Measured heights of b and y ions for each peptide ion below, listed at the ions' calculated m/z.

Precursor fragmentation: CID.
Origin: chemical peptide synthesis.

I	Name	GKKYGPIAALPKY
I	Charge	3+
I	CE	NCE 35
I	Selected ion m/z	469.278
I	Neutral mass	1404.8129
M/Z, rel_int, assignment
612.88, 100.0, b12++
407.23, 80.0, y3
408.24, 58.0, b8++
662.39, 57.0, y6
372.72, 55.0, b7++
591.35, 51.0, y5
500.30, 49.0, b10++
610.86, 31.0, y11++
443.76, 28.0, b9++
520.31, 26.0, y4
548.83, 23.0, b11++
744.44, 18.0, b7
999.60, 18.0, b10
182.08, 15.0, y1
310.18, 11.0, y2
436.77, 9.0, y8++
186.12, 8.0, b2
534.30, 8.0, b5
815.48, 8.0, b8
331.70, 7.0, y6++
465.28, 7.0, y9++
477.28, 7.0, b4
631.36, 6.0, b6
314.22, 5.0, b3
316.18, 5.0, b6++
886.51, 5.0, b9
260.66, 4.0, y4++
775.47, 4.0, y7
239.14, 3.0, b4++
267.66, 3.0, b5++
388.24, 3.0, y7++
546.81, 3.0, y10++
296.18, 2.0, y5++
END

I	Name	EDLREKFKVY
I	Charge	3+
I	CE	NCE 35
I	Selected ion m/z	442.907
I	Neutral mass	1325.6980
M/Z, rel_int, assignment
573.32, 100.0, b9++
541.82, 50.0, y8++
182.08, 40.9, y1
556.31, 31.8, y4
278.66, 9.1, y4++
342.71, 9.1, y5++
523.79, 9.1, b8++
281.15, 4.5, y2
485.28, 4.5, y7++
599.33, 4.5, y9++
END

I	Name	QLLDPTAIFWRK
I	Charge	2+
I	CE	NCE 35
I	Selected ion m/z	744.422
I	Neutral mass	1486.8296
M/Z, rel_int, assignment
1018.58, 100.0, y8
509.80, 79.4, y8++
470.26, 17.7, b4
636.36, 17.7, y4
671.37, 11.8, b11++
1133.61, 11.8, y9
623.85, 8.8, y10++
820.48, 8.8, y6
1246.69, 8.8, y10
355.23, 5.9, b3
489.29, 5.9, y3
680.39, 5.9, y11++
852.48, 5.9, b8
1341.73, 5.9, b11
567.31, 2.9, b5
749.45, 2.9, y5
921.53, 2.9, y7
END